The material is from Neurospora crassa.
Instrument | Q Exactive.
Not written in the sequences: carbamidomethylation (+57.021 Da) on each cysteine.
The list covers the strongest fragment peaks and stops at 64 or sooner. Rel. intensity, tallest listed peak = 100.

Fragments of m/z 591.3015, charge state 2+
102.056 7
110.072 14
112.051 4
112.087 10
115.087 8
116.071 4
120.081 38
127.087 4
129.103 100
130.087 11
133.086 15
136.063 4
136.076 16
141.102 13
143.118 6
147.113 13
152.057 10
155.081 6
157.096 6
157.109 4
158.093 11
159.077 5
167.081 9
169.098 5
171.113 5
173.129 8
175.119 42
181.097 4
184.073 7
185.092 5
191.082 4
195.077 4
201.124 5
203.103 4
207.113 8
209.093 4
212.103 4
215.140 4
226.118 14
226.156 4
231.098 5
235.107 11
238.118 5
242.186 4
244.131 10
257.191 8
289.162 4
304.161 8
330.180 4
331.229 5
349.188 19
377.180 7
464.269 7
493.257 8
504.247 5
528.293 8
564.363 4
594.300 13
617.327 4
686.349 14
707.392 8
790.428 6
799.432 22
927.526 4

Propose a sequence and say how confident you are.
{"GVKLS[Phospho]IAEER": "99%"}

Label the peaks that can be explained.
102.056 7 imm(E)
110.072 14 ?
112.051 4 ?
112.087 10 imm(R-NH3)
115.087 8 ?
116.071 4 ?
120.081 38 ?
127.087 4 ?
129.103 100 a2
130.087 11 ?
133.086 15 ?
136.063 4 ?
136.076 16 ?
141.102 13 ?
143.118 6 ?
147.113 13 ?
152.057 10 ?
155.081 6 ?
157.096 6 b2
157.109 4 y1-H2O
158.093 11 y1-NH3
159.077 5 ?
167.081 9 ?
169.098 5 ?
171.113 5 ?
173.129 8 ?
175.119 42 y1
181.097 4 ?
184.073 7 ?
185.092 5 ?
191.082 4 ?
195.077 4 ?
201.124 5 ?
203.103 4 ?
207.113 8 ?
209.093 4 ?
212.103 4 ?
215.140 4 ?
226.118 14 ?
226.156 4 ?
231.098 5 ?
235.107 11 ?
238.118 5 ?
242.186 4 ?
244.131 10 ?
257.191 8 a3
289.162 4 ?
304.161 8 y2
330.180 4 ?
331.229 5 ?
349.188 19 ?
377.180 7 ?
464.269 7 y8-H3PO4^2
493.257 8 ?
504.247 5 y4
528.293 8 ?
564.363 4 ?
594.300 13 ?
617.327 4 y5
686.349 14 y6-H3PO4
707.392 8 ?
790.428 6 ?
799.432 22 y7-H3PO4
927.526 4 y8-H3PO4

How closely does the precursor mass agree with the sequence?
Calculation gives m/z 591.2999, hence an error of +2.7 ppm.

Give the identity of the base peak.
m/z 129.103 is due to a2, that is, the first 2 residues (GV), charge 1+, minus CO.

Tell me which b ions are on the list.
b2.